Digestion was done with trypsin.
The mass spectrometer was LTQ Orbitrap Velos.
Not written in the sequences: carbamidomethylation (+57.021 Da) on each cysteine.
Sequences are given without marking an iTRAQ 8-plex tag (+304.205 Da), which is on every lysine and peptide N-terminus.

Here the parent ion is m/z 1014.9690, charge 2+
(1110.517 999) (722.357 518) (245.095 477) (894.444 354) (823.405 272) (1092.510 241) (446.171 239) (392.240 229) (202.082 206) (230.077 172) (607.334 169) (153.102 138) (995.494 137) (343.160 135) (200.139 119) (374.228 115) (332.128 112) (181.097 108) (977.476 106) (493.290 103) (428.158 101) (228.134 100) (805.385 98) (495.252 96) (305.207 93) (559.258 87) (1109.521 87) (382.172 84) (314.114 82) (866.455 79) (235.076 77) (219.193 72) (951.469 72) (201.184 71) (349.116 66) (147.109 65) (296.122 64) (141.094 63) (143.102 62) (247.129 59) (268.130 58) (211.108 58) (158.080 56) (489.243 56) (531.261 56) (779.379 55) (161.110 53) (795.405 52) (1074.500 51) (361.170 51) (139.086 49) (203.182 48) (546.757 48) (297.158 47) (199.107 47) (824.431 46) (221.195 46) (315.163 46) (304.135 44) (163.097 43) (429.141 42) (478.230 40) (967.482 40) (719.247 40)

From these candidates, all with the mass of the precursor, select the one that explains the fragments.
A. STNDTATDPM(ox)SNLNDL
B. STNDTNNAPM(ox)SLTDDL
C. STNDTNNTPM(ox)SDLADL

A
b and y ions matched to peaks: 10 for A, 6 for B and 6 for C.

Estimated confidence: firm, 99%
Explained peaks: y2 247.129, y3 361.170, b1 392.240, b2 493.290, b3 607.334, b4 722.357, b5 823.405, b6 894.444, b7 995.494, b8 1110.517, y3-H2O 343.160, b7-H2O 977.476, b8-H2O 1092.510, int NL-CO 200.139, int SN 202.082, int NL 228.134, int ND 230.077, int M(ox)S 235.076, int PM(ox) 245.095, int PM(ox)S-H2O 314.114, int SNL 315.163, int PM(ox)S 332.128, int M(ox)SN 349.116, int PM(ox)SN 446.171